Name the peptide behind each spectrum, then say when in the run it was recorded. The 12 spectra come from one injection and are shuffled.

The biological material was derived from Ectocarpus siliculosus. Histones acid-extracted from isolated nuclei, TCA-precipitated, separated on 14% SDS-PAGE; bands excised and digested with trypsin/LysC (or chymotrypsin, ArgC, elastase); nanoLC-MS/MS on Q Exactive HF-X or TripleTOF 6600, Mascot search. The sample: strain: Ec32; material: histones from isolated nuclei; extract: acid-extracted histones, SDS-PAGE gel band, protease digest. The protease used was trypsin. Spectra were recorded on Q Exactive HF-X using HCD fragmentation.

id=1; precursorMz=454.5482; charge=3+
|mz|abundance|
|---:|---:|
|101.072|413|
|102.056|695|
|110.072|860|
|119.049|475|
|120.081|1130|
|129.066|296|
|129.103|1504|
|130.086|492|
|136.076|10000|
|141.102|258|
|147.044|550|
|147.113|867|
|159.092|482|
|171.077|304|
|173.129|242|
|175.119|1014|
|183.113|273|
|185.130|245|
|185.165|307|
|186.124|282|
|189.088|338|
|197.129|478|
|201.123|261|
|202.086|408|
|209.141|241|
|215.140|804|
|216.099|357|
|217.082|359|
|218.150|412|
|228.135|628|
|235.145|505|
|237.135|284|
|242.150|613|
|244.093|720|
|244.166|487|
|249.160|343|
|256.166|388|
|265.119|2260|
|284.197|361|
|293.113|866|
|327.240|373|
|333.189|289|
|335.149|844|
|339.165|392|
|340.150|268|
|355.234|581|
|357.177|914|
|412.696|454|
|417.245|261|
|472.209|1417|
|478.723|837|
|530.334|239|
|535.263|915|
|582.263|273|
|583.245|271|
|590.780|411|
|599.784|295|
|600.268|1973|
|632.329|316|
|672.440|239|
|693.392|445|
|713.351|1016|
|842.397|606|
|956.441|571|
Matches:
1. YELNEIQHC[Carbamidomethyl]R - secure
Explained peaks:
175.12 → y1
335.15 → y2
472.21 → y3
600.27 → y4
713.35 → y5
357.18 → y5^2+
842.40 → y6
956.44 → y7
478.72 → y7^2+
535.26 → y8^2+
599.78 → y9^2+
293.11 → b2
583.25 → y4-NH3
412.70 → y6-H2O^2+
590.78 → y9-H2O^2+
265.12 → a2
216.10 → int(NE-CO)
228.14 → int(LN)
242.15 → int(IQ)
244.09 → int(NE)
101.07 → immonium Q
102.06 → immonium E
110.07 → immonium H
136.08 → immonium Y
Retention time: 34.1 min

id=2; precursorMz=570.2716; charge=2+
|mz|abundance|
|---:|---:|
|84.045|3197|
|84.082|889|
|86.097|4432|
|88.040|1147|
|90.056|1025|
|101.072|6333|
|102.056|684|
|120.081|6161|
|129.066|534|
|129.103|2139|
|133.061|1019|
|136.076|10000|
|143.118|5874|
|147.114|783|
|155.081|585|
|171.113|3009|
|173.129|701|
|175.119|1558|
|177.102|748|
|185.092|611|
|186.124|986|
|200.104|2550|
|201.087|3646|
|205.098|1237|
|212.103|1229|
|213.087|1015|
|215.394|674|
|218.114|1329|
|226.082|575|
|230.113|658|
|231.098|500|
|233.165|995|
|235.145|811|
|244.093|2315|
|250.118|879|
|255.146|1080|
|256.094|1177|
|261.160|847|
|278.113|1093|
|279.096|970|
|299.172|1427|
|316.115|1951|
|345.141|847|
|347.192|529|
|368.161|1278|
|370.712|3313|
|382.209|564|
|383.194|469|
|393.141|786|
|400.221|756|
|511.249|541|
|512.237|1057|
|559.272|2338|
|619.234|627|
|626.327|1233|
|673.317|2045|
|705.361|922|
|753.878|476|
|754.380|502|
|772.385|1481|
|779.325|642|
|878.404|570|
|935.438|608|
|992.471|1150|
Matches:
1. FGYVNPDAEK - secure
Explained peaks:
147.11 → y1
347.19 → y3
559.27 → y5
673.32 → y6
772.39 → y7
935.44 → y8
992.47 → y9
205.10 → b2
368.16 → b3
129.10 → y1-H2O
754.38 → y7-H2O
177.10 → a2
316.12 → int(DAE)
84.05 → immonium E-H2O
84.08 → immonium K-NH3
88.04 → immonium D
102.06 → immonium E
120.08 → immonium F
136.08 → immonium Y
Retention time: 40.1 min

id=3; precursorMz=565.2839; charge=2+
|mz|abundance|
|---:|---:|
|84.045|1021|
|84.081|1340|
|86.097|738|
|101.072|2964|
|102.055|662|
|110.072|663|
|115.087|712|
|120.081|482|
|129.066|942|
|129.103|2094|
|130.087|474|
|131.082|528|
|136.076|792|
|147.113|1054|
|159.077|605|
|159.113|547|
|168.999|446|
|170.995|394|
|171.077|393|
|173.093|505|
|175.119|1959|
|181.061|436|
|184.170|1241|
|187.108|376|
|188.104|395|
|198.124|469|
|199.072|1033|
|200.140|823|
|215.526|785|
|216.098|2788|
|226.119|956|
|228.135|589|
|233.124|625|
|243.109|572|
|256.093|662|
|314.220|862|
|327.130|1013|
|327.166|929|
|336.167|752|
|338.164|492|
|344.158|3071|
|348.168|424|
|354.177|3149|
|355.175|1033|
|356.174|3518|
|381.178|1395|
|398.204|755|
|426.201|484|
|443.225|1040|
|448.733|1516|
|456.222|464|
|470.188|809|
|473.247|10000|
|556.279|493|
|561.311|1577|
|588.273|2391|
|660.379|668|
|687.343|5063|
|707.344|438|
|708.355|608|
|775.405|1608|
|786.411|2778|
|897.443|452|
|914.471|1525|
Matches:
1. TNQVVDPNSR - secure
Explained peaks:
175.12 → y1
473.25 → y4
588.27 → y5
687.34 → y6
786.41 → y7
914.47 → y8
216.10 → b2
344.16 → b3
443.23 → b4
456.22 → y4-NH3
897.44 → y8-NH3
448.73 → y8-H2O^2+
199.07 → b2-NH3
327.13 → b3-NH3
426.20 → b4-NH3
188.10 → a2
556.28 → p-H2O^2+
200.14 → int(QV-CO)
228.14 → int(QV)
243.11 → int(NQ)
84.05 → immonium Q-NH3
101.07 → immonium Q
Retention time: 24.4 min

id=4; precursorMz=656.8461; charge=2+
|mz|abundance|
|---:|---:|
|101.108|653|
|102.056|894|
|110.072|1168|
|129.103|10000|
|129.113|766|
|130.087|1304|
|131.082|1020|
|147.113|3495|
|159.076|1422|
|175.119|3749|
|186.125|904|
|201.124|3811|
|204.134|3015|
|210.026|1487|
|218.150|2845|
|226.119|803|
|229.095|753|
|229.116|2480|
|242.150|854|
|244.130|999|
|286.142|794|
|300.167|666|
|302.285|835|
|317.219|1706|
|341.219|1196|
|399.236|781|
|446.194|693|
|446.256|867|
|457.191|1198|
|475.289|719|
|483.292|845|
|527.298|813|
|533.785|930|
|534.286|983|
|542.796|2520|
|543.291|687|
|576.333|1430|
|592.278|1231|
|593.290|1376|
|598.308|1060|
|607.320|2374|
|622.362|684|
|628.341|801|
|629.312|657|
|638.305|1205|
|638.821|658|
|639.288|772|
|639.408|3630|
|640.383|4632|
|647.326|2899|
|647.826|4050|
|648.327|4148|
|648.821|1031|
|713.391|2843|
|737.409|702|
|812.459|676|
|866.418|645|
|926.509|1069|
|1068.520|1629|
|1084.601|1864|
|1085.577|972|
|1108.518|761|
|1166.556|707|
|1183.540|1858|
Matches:
1. VEGTNVHTGTVAK - secure
Explained peaks:
147.11 → y1
218.15 → y2
317.22 → y3
475.29 → y5
576.33 → y6
713.39 → y7
812.46 → y8
926.51 → y9
542.80 → y11^2+
607.32 → y12^2+
229.12 → b2
286.14 → b3
129.10 → y1-H2O
130.09 → y1-NH3
533.79 → y11-H2O^2+
534.29 → y11-NH3^2+
598.31 → y12-H2O^2+
201.12 → a2
648.33 → p-NH3^2+
101.11 → immonium K
102.06 → immonium E
110.07 → immonium H
Retention time: 21.8 min

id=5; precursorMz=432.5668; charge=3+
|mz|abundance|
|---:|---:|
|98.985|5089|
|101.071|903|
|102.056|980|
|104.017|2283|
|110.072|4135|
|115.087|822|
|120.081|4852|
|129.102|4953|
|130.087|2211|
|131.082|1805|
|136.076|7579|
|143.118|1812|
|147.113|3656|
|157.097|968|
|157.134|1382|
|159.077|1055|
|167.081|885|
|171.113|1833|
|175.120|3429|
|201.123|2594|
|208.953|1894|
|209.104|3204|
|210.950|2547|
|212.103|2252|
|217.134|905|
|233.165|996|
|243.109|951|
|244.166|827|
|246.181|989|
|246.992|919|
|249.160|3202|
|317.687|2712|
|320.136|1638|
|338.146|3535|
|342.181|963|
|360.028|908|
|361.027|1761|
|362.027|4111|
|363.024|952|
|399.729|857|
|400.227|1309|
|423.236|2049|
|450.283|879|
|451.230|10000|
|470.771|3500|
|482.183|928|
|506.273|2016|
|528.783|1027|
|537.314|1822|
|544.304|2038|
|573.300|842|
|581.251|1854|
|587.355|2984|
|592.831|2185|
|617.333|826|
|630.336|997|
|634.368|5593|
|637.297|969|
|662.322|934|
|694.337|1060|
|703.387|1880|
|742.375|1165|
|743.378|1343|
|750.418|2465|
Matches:
1. HAELPNPSFRK - secure
Explained peaks:
147.11 → y1
450.28 → y3
537.31 → y4
634.37 → y5
317.69 → y5^2+
423.24 → y7^2+
544.30 → y9^2+
209.10 → b2
338.15 → b3
451.23 → b4
662.32 → b6
129.10 → y1-H2O
130.09 → y1-NH3
217.13 → y3-NH3^2+
470.77 → y8-H2O^2+
320.14 → b3-H2O
102.06 → immonium E
110.07 → immonium H
120.08 → immonium F
Retention time: 29.2 min

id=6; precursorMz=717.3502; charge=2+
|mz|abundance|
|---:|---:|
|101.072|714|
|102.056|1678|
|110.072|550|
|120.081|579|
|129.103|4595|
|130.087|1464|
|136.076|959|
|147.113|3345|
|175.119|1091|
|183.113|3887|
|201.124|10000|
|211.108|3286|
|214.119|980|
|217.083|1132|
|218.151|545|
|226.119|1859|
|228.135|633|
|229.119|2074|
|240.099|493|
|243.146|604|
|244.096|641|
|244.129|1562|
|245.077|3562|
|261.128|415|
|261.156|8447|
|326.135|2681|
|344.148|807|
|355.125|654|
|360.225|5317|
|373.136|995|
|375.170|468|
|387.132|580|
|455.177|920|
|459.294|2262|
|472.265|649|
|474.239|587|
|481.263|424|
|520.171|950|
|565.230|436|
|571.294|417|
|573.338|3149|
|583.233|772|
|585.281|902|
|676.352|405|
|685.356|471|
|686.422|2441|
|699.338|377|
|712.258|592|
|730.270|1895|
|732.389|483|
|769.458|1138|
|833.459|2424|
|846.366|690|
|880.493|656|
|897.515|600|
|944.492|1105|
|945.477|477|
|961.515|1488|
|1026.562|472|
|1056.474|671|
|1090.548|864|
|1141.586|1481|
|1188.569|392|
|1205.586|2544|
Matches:
1. EVDEQM[Oxidation]LNVVNK - secure
Explained peaks:
147.11 → y1
261.16 → y2
360.23 → y3
459.29 → y4
573.34 → y5
686.42 → y6
833.46 → y7
961.52 → y8
481.26 → y8^2+
1205.59 → y10
229.12 → b2
344.15 → b3
129.10 → y1-H2O
130.09 → y1-NH3
243.15 → y2-H2O
244.13 → y2-NH3
769.46 → y7-CH4SO
897.52 → y8-CH4SO
944.49 → y8-NH3
1026.56 → y9-CH4SO
1141.59 → y10-CH4SO
1188.57 → y10-NH3
211.11 → b2-H2O
326.14 → b3-H2O
455.18 → b4-H2O
583.23 → b5-H2O
730.27 → b6-H2O
1056.47 → b9-H2O
102.06 → a1
201.12 → a2
685.36 → p-CH4SO^2+
214.12 → int(NV)
217.08 → int(DE-CO)
228.14 → int(LN)
245.08 → int(DE)
261.13 → int(M[Oxidation]L)
355.13 → int(DEQ-H2O)
373.14 → int(DEQ)
375.17 → int(M[Oxidation]LN)
474.24 → int(M[Oxidation]LNV)
520.17 → int(DEQM[Oxidation])
101.07 → immonium Q
Retention time: 42.6 min

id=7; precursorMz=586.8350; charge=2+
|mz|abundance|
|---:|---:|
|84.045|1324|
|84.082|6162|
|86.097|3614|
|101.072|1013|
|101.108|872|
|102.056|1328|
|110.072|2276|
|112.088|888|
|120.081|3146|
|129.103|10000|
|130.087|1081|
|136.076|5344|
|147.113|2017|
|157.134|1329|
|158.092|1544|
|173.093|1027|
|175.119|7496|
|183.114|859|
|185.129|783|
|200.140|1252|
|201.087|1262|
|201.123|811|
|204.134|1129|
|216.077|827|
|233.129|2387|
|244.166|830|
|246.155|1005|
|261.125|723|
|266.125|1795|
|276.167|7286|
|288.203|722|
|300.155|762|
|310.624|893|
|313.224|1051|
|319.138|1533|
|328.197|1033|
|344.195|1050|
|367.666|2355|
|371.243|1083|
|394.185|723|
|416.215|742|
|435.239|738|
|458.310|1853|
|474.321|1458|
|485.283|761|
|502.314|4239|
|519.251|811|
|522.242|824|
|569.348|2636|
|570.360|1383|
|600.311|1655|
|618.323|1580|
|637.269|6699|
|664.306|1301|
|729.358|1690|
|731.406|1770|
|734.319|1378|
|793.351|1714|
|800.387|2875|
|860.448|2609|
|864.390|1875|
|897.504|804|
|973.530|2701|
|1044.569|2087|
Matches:
1. KAIEIVQDTR - secure
Explained peaks:
175.12 → y1
276.17 → y2
519.25 → y4
618.32 → y5
731.41 → y6
860.45 → y7
973.53 → y8
1044.57 → y9
200.14 → b2
313.22 → b3
897.50 → b8
158.09 → y1-NH3
600.31 → y5-H2O
183.11 → b2-NH3
101.11 → a1
84.05 → immonium E-H2O
84.08 → immonium K-NH3
86.10 → immonium L/I
101.07 → immonium Q
102.06 → immonium E
112.09 → immonium R-NH3
Likely interfering peptide: HQQQDPYAENDLM[Oxidation]R [z=3] - b2 266.13, b3 394.19, y3 435.24, b4 522.24, b5 637.27, y5 664.31, b6 734.32, y6 793.35, y7 864.39
Retention time: 29.7 min

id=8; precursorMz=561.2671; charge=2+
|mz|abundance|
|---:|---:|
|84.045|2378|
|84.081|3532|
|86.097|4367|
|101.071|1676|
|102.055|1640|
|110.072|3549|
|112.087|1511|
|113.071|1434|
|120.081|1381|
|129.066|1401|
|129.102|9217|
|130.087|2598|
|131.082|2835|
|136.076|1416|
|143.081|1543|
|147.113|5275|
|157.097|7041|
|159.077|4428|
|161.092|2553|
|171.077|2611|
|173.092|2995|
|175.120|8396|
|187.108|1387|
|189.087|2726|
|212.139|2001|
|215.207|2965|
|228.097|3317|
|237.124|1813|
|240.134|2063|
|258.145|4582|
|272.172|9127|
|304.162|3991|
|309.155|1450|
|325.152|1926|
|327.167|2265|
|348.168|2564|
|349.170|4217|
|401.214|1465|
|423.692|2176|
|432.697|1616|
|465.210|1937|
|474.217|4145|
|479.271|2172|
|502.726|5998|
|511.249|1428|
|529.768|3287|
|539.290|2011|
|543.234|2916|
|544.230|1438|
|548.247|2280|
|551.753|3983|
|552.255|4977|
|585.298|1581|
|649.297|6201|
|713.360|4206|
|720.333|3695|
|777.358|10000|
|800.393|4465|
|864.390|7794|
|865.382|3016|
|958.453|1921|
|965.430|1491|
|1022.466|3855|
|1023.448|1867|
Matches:
1. VGTSGATM[Oxidation]EPR - secure
Explained peaks:
175.12 → y1
272.17 → y2
401.21 → y3
548.25 → y4
649.30 → y5
325.15 → y5^2+
720.33 → y6
777.36 → y7
864.39 → y8
432.70 → y8^2+
965.43 → y9
1022.47 → y10
157.10 → b2
258.15 → b3
585.30 → y5-CH4SO
713.36 → y7-CH4SO
800.39 → y8-CH4SO
423.69 → y8-H2O^2+
474.22 → y9-H2O^2+
958.45 → y10-CH4SO
502.73 → y10-H2O^2+
240.13 → b3-H2O
327.17 → b4-H2O
129.10 → a2
552.26 → p-H2O^2+
101.07 → int(GA-CO)
129.07 → int(GA)
131.08 → int(GT-CO)
159.08 → int(GT)
161.09 → int(TS-CO)
171.08 → int(TS-H2O)
173.09 → int(AT)
189.09 → int(TS)
84.05 → immonium E-H2O
102.06 → immonium E
112.09 → immonium R-NH3
Retention time: 21.5 min

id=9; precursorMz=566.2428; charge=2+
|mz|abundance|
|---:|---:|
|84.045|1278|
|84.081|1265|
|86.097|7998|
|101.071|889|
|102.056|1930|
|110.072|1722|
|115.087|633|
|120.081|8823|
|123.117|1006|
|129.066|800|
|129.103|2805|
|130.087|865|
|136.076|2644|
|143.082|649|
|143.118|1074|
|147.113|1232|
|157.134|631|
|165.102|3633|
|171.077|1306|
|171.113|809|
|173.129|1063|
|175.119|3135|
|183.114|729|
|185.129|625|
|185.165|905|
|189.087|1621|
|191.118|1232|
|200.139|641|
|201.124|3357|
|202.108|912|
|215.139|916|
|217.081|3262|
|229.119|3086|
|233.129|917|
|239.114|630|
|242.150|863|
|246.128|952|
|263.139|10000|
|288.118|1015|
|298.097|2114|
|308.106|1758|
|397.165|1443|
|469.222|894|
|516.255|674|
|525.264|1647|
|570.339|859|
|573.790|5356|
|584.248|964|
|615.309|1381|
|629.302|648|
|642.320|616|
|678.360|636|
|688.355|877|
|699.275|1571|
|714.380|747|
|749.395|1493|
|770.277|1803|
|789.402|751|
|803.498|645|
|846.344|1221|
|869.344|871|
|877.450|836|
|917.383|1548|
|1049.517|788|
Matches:
1. C[Carbamidomethyl]HVEEDVPF - probable
Explained peaks:
263.14 → y2
298.10 → b2
397.17 → b3
770.28 → b6
869.34 → b7
84.05 → immonium E-H2O
102.06 → immonium E
110.07 → immonium H
120.08 → immonium F
Retention time: 51.3 min

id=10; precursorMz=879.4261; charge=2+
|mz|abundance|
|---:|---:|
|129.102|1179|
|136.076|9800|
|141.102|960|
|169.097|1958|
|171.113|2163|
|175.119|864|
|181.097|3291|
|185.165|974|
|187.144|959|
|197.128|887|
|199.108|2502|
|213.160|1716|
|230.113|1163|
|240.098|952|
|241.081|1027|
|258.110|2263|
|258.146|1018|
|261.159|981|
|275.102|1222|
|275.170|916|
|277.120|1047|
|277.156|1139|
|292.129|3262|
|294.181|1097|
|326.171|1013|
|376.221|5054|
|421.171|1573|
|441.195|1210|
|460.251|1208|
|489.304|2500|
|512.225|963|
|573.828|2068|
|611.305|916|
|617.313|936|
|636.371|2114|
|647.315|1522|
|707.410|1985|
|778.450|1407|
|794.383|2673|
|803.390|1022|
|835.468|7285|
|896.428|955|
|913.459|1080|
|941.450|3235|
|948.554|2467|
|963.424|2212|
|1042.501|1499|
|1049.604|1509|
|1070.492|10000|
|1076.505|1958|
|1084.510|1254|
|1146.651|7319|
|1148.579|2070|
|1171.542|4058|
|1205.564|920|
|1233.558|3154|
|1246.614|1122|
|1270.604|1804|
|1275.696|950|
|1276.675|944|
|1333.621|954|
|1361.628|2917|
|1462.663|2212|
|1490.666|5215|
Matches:
1. APVEDVALC[Carbamidomethyl]WWQAGR - secure
Explained peaks:
175.12 → y1
617.31 → y5
803.39 → y6
963.42 → y7
1076.51 → y8
1246.61 → y10
1361.63 → y11
1490.67 → y12
169.10 → b2
512.23 → b5
611.31 → b6
141.10 → a2
Likely interfering peptide: FVRDEFFEYQEPTIGAAFLTQK [z=3] - y2 275.17, y4 489.30, y5 636.37, b5 647.32, y6 707.41, b6 794.38, y8 835.47, b7 941.45, y9 948.55, b8 1070.49, y11 1146.65, b9 1233.56, y12 1275.70
Retention time: 82.9 min

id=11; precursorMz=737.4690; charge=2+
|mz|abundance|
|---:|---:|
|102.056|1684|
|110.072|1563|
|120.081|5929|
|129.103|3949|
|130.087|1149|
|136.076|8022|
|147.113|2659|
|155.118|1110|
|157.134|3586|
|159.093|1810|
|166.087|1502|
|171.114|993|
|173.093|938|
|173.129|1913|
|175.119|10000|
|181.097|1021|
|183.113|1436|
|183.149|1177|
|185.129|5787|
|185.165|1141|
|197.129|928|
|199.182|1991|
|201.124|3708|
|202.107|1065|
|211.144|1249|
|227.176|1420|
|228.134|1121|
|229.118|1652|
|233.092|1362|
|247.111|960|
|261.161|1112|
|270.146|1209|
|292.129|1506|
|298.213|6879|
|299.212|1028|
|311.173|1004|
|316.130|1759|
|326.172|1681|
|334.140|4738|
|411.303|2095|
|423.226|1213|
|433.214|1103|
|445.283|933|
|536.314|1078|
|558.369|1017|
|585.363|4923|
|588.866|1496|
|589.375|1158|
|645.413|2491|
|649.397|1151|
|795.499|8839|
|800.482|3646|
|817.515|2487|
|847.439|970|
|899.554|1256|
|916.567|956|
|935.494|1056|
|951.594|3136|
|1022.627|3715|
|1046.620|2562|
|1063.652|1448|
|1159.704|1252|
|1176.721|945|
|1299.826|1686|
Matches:
1. AIIIFVPYRLLR - secure
Explained peaks:
175.12 → y1
817.52 → y6
916.57 → y7
1063.65 → y8
1176.72 → y9
588.87 → y9^2+
645.41 → y10^2+
185.13 → b2
298.21 → b3
411.30 → b4
558.37 → b5
1299.83 → b11
800.48 → y6-NH3
1046.62 → y8-NH3
1159.70 → y9-NH3
899.55 → b8-H2O
585.36 → b10-NH3^2+
157.13 → a2
197.13 → int(VP)
199.18 → int(II-CO)
227.18 → int(II)
261.16 → int(IF)
120.08 → immonium F
136.08 → immonium Y
Retention time: 81.5 min

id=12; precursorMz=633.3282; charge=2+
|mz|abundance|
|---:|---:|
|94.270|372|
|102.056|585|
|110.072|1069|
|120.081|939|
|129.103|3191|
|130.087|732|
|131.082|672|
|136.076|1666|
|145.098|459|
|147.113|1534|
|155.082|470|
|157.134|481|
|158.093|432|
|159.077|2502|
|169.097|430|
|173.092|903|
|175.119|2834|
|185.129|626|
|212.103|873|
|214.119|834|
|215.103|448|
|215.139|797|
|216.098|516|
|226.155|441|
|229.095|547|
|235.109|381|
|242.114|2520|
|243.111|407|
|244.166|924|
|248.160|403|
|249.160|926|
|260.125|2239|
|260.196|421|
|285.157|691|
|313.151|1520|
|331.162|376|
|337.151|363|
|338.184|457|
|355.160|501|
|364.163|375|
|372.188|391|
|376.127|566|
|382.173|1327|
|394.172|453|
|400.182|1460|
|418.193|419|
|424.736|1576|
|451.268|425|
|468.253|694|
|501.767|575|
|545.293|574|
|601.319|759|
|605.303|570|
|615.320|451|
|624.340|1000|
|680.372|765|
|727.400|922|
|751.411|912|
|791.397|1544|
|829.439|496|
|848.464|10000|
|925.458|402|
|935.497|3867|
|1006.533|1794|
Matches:
1. TGTASPATQLYR - secure
Explained peaks:
175.12 → y1
338.18 → y2
451.27 → y3
680.37 → y5
751.41 → y6
848.46 → y7
424.74 → y7^2+
935.50 → y8
468.25 → y8^2+
1006.53 → y9
159.08 → b2
260.13 → b3
331.16 → b4
418.19 → b5
158.09 → y1-NH3
545.29 → y10-H2O^2+
242.11 → b3-H2O
313.15 → b4-H2O
400.18 → b5-H2O
131.08 → a2
145.10 → int(TA-CO)
155.08 → int(TA-H2O)
169.10 → int(PA)
173.09 → int(TA)
136.08 → immonium Y
Retention time: 37.4 min